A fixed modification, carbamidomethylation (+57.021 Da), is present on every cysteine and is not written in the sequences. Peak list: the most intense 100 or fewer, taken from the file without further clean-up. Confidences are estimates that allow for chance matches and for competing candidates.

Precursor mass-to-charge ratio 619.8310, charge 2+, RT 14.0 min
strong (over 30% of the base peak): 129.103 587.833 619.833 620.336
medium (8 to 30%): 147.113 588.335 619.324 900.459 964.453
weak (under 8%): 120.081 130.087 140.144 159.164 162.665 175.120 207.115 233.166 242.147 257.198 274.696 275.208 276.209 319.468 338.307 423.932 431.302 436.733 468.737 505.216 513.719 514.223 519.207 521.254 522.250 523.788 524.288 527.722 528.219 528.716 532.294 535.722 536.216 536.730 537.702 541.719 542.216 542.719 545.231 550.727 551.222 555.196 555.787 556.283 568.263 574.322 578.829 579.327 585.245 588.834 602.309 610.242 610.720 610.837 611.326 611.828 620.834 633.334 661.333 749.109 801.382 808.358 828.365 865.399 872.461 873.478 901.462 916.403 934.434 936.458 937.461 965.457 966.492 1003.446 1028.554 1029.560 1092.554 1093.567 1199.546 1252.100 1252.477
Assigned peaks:
147.113  y1
275.208  y2
431.302  y4
532.294  b4
661.333  b5
808.358  b6
865.399  b7
964.453  b8
1092.554  b9
129.103  y1-H2O
130.087  y1-NH3
257.198  y2-H2O
900.459  b8-CH4SO
1028.554  b9-CH4SO
233.166  a2
633.334  a5
936.458  a8
587.833  precursor-CH4SO++
610.837  precursor-H2O++
611.326  precursor-NH3++
619.833  precursor++
120.081  F immonium
276.209  y2 M+1
588.335  precursor-CH4SO++ M+1
588.834  precursor-CH4SO++ M+2
611.828  precursor-NH3++ M+1
620.336  precursor++ M+1
620.834  precursor++ M+2
901.462  b8-CH4SO M+1
937.461  a8 M+1
965.457  b8 M+1
1029.560  b9-CH4SO M+1
1093.567  b9 M+1
Top candidate: FLRDEM[Oxidation]GVKK
Est. probability: 0.99
Chemical formula: C54H91N15O16S; Share of listed intensity explained: 77%; Backbone bonds with an ion: 6 of 9; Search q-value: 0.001; Order not fixed by the main ion series: F1-D4

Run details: The peptides come from proteins digested with trypsin. Precursors were fragmented using HCD; instrument: LTQ Orbitrap Elite.